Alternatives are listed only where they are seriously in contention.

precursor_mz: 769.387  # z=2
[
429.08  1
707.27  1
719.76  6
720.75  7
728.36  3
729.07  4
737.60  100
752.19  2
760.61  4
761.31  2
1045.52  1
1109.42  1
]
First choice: GNTRPM[Oxidation]HPIQQSR
Match confidence: toss-up, 60%
Could also be: another sequence or form (toss-up, 40%)
Precursor neutral mass: 1536.759 Da
Fragment annotation: 429.08 is b4; 728.36 is y6

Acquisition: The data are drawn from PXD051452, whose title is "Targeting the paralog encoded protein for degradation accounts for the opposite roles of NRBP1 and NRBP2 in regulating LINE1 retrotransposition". The sample derives from Homo sapiens. Proteins were subjected to digestion with trypsin. The fragment scans are low resolution (about ±0.5 m/z).